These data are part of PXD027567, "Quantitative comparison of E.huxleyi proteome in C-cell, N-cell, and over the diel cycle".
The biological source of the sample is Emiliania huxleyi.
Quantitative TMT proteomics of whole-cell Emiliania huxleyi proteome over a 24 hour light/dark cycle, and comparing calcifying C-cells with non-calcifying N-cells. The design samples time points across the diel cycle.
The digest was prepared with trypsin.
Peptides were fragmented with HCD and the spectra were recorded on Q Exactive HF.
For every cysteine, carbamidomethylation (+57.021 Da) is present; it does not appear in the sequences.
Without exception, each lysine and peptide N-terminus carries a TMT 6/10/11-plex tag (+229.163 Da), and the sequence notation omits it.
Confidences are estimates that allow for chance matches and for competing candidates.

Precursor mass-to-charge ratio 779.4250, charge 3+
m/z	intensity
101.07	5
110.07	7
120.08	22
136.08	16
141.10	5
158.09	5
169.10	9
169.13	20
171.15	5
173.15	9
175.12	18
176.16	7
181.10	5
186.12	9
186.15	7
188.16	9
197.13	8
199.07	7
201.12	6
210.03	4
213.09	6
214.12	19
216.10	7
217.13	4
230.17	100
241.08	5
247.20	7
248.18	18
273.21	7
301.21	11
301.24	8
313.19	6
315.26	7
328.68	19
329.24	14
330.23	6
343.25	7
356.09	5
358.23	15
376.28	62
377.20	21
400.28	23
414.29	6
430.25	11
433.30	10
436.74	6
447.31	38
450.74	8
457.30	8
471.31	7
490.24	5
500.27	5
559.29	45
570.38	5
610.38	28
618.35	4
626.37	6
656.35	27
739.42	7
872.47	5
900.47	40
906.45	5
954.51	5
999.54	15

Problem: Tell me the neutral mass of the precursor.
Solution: Evaluating 3 × (m/z − 1.00728) gives 2335.253 Da.

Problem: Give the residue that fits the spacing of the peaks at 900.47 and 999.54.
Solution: Gap of 99.07 observed, consistent with residue mass 99.07 for valine (V).

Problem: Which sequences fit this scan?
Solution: AEEPPFVVNVASQEYAK
Match probability: 99%

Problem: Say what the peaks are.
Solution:
376.28: y1
447.31: y2
610.38: y3
739.42: y4
954.51: y6
301.21: b1
430.25: b2
559.29: b3
656.35: b4
900.47: b6
999.54: b7
273.21: a1
872.47: a6
313.19: VVN internal
101.07: immonium Q
120.08: immonium F
136.08: immonium Y
230.17: tag ion

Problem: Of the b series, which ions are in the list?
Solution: b1, b2, b3, b4, b6 and b7.

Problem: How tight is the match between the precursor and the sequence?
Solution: +2.8 ppm, based on a calculated m/z of 779.4228.

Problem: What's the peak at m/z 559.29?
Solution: The peak at m/z 559.29 is the ion b3, which here means the first 3 residues (AEE), charge 1+.

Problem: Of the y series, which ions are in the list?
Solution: y1, y2, y3, y4 and y6.